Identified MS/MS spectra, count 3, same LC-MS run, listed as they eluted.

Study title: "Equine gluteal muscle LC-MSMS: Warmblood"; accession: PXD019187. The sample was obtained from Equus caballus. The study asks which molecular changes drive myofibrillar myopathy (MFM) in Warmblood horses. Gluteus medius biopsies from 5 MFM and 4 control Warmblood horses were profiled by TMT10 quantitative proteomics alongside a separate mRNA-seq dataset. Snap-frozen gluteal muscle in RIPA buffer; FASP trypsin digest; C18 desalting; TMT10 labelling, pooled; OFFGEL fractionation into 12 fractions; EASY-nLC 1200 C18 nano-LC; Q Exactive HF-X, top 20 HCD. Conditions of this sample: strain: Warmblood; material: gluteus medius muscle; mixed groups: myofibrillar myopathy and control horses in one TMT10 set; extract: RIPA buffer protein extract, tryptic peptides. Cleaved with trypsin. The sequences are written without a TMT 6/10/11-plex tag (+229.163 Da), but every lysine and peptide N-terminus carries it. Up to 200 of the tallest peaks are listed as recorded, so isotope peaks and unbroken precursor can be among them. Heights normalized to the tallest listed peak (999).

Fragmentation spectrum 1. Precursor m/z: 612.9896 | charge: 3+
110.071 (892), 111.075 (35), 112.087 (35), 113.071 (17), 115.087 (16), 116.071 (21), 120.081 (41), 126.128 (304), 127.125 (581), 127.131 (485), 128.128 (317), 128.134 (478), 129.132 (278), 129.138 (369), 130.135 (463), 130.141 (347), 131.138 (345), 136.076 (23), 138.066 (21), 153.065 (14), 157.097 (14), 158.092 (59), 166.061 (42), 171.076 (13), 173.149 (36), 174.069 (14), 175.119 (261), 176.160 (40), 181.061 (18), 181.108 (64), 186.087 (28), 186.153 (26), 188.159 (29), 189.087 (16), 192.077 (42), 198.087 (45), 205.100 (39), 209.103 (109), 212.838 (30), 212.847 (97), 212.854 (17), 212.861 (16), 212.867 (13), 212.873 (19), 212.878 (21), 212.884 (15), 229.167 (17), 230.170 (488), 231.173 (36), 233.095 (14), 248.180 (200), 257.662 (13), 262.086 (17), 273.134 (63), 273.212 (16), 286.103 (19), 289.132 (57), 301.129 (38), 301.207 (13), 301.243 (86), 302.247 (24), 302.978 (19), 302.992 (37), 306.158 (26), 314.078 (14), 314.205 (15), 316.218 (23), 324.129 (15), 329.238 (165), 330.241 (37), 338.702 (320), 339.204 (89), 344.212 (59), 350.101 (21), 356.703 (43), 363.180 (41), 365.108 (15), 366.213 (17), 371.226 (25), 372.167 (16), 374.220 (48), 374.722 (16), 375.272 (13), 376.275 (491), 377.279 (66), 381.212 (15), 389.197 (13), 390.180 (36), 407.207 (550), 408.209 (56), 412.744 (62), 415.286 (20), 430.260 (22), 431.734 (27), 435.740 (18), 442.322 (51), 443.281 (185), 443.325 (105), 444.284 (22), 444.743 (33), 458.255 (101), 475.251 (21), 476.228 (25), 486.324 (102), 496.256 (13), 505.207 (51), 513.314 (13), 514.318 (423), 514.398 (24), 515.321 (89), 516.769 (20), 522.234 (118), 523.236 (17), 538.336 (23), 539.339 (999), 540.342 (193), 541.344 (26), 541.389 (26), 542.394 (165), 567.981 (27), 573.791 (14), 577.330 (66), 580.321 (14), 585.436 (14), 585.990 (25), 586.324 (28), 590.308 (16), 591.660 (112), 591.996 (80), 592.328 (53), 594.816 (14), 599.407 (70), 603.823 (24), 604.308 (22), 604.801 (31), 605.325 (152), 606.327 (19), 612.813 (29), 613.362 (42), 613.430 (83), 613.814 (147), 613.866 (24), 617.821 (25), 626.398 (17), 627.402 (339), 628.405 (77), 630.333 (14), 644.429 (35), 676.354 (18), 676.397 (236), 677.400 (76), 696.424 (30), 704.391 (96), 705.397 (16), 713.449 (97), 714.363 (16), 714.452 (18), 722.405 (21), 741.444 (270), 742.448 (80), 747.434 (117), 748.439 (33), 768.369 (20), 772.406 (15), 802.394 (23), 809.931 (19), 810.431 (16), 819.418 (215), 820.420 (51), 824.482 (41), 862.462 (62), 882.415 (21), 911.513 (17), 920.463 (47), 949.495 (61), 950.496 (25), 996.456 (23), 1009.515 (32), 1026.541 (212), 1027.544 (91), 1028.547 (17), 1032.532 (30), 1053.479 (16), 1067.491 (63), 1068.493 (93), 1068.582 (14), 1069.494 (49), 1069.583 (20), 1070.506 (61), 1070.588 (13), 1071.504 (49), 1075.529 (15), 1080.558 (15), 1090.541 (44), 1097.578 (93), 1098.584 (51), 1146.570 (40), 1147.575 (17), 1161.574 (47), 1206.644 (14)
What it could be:
1) VNALNM(ox)SDAHYK: 0.99
Peak annotations:
y1: 376.275
y2: 539.339
y3: 676.397
y3^2: 338.702
y4: 747.434
y4^2: 374.220
y5: 862.462
y5^2: 431.734
y6: 949.495
y6^2: 475.251
b1: 329.238
b2: 443.281
b3: 514.318
b4: 627.402
b5: 741.444
b8: 1090.541
b9: 1161.574
y7-CH4SO: 1032.532
y8-CH4SO: 1146.570
b6-CH4SO: 824.482
b7-CH4SO: 911.513
b8-CH4SO: 1026.541
b9-CH4SO: 1097.578
a1: 301.243
a2: 415.286
a3: 486.324
a4: 599.407
a5: 713.449
parent-CH4SO^3: 591.660
int(NA-CO): 158.092
int(AH-CO): 181.108
int(NA): 186.087
int(AH): 209.103
int(NM(ox)): 262.086
int(HY-CO): 273.134
int(HY): 301.129
int(DAH): 324.129
int(M(ox)SD): 350.101
int(AHY): 372.167
imm H: 110.071
imm Y: 136.076
whole tag: 230.170
reporter ion: 126.128
reporter ion: 127.125
reporter ion: 127.131
reporter ion: 128.128
reporter ion: 128.134
reporter ion: 129.132
reporter ion: 129.138
reporter ion: 130.135
reporter ion: 130.141
reporter ion: 131.138
imm H 13C: 111.075
whole tag 13C: 231.173
a1 13C: 302.247
b1 13C: 330.241
y3^2 13C: 339.204
y4^2 13C: 374.722
y1 13C: 377.279
b2 13C: 444.284
b3 13C: 515.321
y2 13C: 540.342
y2 13C2: 541.344
parent-CH4SO^3 13C: 591.996
parent-CH4SO^3 13C2: 592.328
b4 13C: 628.405
y3 13C: 677.400
a5 13C: 714.452
b5 13C: 742.448
y4 13C: 748.439
y6 13C: 950.496
b8-CH4SO 13C: 1027.544
b8-CH4SO 13C2: 1028.547
b9-CH4SO 13C: 1098.584
y8-CH4SO 13C: 1147.575

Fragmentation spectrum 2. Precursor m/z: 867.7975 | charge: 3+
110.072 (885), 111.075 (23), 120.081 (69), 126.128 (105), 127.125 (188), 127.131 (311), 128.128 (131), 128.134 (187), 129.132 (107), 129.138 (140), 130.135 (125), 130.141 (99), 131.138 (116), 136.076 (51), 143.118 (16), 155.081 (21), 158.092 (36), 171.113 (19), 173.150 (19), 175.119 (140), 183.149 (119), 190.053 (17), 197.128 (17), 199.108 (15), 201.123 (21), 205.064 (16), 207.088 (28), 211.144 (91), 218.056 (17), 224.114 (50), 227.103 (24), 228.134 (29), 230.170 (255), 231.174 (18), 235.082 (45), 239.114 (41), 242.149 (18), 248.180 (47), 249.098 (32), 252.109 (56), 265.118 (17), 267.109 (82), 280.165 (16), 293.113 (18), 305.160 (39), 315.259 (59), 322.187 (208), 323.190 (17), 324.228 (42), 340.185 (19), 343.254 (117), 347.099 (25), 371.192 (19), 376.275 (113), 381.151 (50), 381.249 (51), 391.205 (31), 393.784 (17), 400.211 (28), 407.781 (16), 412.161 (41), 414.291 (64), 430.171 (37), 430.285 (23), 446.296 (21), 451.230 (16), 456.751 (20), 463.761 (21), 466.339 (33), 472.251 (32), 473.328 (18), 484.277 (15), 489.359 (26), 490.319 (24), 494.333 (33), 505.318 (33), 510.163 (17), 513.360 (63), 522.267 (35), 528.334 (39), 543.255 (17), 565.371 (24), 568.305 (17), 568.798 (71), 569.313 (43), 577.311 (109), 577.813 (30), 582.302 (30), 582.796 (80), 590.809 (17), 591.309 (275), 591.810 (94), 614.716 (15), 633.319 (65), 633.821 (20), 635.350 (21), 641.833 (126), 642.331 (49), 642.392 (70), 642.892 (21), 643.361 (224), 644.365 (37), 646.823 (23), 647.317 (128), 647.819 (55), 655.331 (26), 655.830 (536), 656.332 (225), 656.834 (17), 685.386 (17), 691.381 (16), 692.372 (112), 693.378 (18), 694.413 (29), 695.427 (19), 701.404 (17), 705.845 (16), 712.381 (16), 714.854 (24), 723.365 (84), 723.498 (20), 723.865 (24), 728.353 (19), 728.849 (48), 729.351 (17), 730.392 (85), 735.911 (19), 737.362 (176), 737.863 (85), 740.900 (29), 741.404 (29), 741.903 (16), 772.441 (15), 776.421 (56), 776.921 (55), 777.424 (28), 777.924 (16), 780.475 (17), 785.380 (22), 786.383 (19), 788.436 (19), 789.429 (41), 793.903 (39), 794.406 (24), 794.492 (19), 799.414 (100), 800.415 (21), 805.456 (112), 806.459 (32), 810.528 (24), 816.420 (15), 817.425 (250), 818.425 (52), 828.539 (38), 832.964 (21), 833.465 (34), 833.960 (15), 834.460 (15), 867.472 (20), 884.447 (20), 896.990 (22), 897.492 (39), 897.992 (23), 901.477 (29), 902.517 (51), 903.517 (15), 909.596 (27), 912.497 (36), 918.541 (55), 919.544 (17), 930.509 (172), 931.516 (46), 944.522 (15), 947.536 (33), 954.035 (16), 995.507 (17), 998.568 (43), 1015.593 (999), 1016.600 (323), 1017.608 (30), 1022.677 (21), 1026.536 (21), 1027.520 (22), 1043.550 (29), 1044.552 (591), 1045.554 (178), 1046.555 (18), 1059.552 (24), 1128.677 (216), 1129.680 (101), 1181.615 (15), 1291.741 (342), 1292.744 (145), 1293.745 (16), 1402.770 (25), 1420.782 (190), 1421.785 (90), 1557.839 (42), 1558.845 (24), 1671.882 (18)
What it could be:
1) IANDSSLNHEYLPILGLAEFR: 0.99
Peak annotations:
y1: 175.119
y2: 322.187
y3: 451.230
y4: 522.267
y5: 635.350
y6: 692.372
y7: 805.456
y8: 918.541
y9: 1015.593
y10: 1128.677
y11: 1291.741
y12: 1420.782
y13: 1557.839
y14: 1671.882
b1: 343.254
b2: 414.291
b3: 528.334
b4: 643.361
b5: 730.392
b6: 817.425
b7: 930.509
b8: 1044.552
b9: 1181.615
b9^2: 591.309
b10^2: 655.830
b11^2: 737.362
b12^2: 793.903
y1-NH3: 158.092
y2-NH3: 305.160
y7-NH3: 788.436
y9-NH3: 998.568
y12-H2O: 1402.770
b5-H2O: 712.381
b6-H2O: 799.414
b7-H2O: 912.497
b8-H2O: 1026.536
b8-NH3: 1027.520
b9-H2O^2: 582.302
b9-NH3^2: 582.796
b10-H2O^2: 646.823
b10-NH3^2: 647.317
b11-H2O^2: 728.353
b11-NH3^2: 728.849
a1: 315.259
a6: 789.429
a7: 902.517
int(LG-CO): 143.118
int(LG): 171.113
int(LP-CO): 183.149
int(SL): 201.123
int(LP): 211.144
int(NH-CO): 224.114
int(LN): 228.134
int(HE-CO): 239.114
int(GLA): 242.149
int(HE-H2O): 249.098
int(NH): 252.109
int(EY-CO): 265.118
int(HE): 267.109
int(EY): 293.113
int(LPI): 324.228
int(GLAE): 371.192
int(NHE): 381.151
int(PILG): 381.249
int(HEY-H2O): 412.161
int(HEY): 430.171
int(PILGL): 494.333
int(HEYL): 543.255
int(PILGLA): 565.371
imm H: 110.072
imm F: 120.081
imm Y: 136.076
whole tag: 230.170
reporter ion: 126.128
reporter ion: 127.125
reporter ion: 127.131
reporter ion: 128.128
reporter ion: 128.134
reporter ion: 129.132
reporter ion: 129.138
reporter ion: 130.135
reporter ion: 130.141
reporter ion: 131.138
imm H 13C: 111.075
whole tag 13C: 231.174
y2 13C: 323.190
b9^2 13C: 591.810
b4 13C: 644.365
b10-NH3^2 13C: 647.819
b10^2 13C: 656.332
b10^2 13C2: 656.834
y6 13C: 693.378
b11-NH3^2 13C: 729.351
b11^2 13C: 737.863
b12^2 13C: 794.406
b6-H2O 13C: 800.415
y7 13C: 806.459
b6 13C: 818.425
a7 13C: 903.517
y8 13C: 919.544
b7 13C: 931.516
y9 13C: 1016.600
y9 13C2: 1017.608
b8 13C: 1045.554
b8 13C2: 1046.555
y10 13C: 1129.680
y11 13C: 1292.744
y11 13C2: 1293.745
y12 13C: 1421.785
y13 13C: 1558.845

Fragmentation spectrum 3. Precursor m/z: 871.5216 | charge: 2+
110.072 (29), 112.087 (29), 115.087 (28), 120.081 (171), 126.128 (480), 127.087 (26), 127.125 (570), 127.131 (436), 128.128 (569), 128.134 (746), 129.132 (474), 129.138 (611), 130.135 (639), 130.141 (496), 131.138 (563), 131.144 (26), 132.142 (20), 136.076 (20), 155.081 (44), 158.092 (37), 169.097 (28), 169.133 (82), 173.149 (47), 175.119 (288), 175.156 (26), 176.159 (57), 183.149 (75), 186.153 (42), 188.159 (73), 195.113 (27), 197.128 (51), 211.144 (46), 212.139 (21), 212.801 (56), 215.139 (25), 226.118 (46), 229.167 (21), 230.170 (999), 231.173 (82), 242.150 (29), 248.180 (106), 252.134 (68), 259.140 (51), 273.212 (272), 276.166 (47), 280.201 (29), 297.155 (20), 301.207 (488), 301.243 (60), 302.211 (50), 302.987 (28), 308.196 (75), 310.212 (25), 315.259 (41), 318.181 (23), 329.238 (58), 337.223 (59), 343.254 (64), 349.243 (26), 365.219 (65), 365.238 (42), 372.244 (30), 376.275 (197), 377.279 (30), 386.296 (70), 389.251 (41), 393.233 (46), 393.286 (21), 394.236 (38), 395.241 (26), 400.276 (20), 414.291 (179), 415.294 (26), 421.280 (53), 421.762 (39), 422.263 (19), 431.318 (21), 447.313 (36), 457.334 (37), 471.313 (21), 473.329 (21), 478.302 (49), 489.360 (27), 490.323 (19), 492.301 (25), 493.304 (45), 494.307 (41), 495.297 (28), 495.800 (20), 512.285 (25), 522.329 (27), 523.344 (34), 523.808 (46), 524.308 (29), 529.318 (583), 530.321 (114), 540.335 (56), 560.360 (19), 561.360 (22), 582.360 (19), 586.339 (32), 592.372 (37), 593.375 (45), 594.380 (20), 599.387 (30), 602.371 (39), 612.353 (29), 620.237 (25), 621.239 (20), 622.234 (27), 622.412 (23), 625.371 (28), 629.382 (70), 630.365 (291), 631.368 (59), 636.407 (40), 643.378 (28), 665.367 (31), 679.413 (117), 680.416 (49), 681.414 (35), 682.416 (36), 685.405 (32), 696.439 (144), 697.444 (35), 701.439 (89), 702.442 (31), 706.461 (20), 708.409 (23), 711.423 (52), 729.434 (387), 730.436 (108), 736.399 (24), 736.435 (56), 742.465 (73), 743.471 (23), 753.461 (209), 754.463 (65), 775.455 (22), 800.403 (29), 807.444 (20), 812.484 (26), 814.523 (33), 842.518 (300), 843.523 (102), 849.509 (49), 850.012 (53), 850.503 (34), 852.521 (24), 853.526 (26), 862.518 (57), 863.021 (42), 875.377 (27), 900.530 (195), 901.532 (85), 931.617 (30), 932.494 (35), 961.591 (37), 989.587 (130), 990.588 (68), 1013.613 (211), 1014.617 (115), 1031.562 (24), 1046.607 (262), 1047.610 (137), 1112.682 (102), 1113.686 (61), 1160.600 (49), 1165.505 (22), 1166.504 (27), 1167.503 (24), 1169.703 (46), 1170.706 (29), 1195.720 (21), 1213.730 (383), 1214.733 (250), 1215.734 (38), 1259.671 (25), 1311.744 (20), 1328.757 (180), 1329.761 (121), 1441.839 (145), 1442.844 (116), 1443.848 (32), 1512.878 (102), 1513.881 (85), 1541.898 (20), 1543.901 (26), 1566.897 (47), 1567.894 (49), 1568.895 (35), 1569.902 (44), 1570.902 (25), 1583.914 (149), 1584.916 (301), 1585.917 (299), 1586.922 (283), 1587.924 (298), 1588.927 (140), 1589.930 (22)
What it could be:
1) ALDTVLFGPPLLTR: 0.99
Peak annotations:
y1: 175.119
y2: 276.166
y3: 389.251
y5: 599.387
y6: 696.439
y7: 753.461
y8: 900.530
y9: 1013.613
y10: 1112.682
y11: 1213.730
y12: 1328.757
y13: 1441.839
b1: 301.207
b2: 414.291
b3: 529.318
b4: 630.365
b5: 729.434
b6: 842.518
b7: 989.587
b8: 1046.607
y1-NH3: 158.092
y2-NH3: 259.140
y5-NH3: 582.360
y6-NH3: 679.413
y7-NH3: 736.435
y11-H2O: 1195.720
b4-H2O: 612.353
b5-H2O: 711.423
a1: 273.212
a2: 386.296
a4: 602.371
a5: 701.439
a6: 814.523
a7: 961.591
parent-H2O^2: 862.518
int(GP-CO): 127.087
int(GP): 155.081
int(PL-CO): 183.149
int(PP): 195.113
int(LT-H2O): 197.128
int(PL): 211.144
int(LT): 215.139
int(GPP): 252.134
int(PPL): 308.196
int(LFG): 318.181
int(GPPL): 365.219
int(PPLL): 421.280
int(PPLLT): 522.329
imm R-NH3: 112.087
imm F: 120.081
whole tag: 230.170
reporter ion: 126.128
reporter ion: 127.125
reporter ion: 127.131
reporter ion: 128.128
reporter ion: 128.134
reporter ion: 129.132
reporter ion: 129.138
reporter ion: 130.135
reporter ion: 130.141
reporter ion: 131.138
reporter ion: 131.144
reporter ion 13C: 132.142
whole tag 13C: 231.173
b1 13C: 302.211
b2 13C: 415.294
b3 13C: 530.321
b4 13C: 631.368
y6-NH3 13C: 680.416
y6-NH3 13C2: 681.414
y6 13C: 697.444
a5 13C: 702.442
b5 13C: 730.436
y7 13C: 754.463
b6 13C: 843.523
parent-H2O^2 13C: 863.021
y8 13C: 901.532
b7 13C: 990.588
y9 13C: 1014.617
b8 13C: 1047.610
y10 13C: 1113.686
y11 13C: 1214.733
y11 13C2: 1215.734
y12 13C: 1329.761
y13 13C: 1442.844
y13 13C2: 1443.848